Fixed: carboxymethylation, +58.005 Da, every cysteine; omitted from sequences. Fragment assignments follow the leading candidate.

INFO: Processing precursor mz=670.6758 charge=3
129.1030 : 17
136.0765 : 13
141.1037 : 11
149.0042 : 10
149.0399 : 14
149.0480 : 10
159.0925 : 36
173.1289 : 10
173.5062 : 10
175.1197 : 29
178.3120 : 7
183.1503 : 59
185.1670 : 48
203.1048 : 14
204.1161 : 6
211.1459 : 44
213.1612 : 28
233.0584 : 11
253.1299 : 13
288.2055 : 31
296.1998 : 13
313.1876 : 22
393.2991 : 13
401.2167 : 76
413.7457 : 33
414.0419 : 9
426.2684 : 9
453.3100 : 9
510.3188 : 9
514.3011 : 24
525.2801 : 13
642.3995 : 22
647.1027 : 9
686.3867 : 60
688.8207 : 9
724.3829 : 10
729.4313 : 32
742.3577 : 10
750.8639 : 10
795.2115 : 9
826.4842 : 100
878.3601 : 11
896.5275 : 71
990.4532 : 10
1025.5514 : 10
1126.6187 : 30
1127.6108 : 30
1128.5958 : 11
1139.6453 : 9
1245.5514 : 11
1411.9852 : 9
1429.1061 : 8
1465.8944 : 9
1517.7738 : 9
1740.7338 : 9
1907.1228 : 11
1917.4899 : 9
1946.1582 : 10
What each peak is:
- 826.48: y7
- 401.22: y3
- 183.15: a2
- 211.15: b2
- 159.09: imm W
- 413.75: y7²⁺
- 729.43: y6
- 175.12: y1
- 514.30: y4
- 313.19: y5-NH3²⁺
- 642.40: y5
- 233.06: int(AC)
- 750.86: y13²⁺
- 742.36: y13-NH3²⁺
- 724.38: int(PLWQQA)
Ranking:
1) LPLWQQACADPSKIPER | confident, 99%
Molecular formula: C89H140N24O27S | Calculated monoisotopic mass: 2009.0040 Da | Share of listed intensity explained: 43% | Residues whose order the peaks leave open: L1-P2, L3-W4, Q5-D10, P15-E16

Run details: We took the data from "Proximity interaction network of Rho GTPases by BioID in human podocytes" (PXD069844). Sample: Homo sapiens. Sample conditions: material: immortalized podocytes, streptavidin pulldown; treatment: BioID bait Cdc42; genotype: nucleotide-free mutant. Proteolysis was carried out with trypsin. Acquisition instrument: Orbitrap Fusion.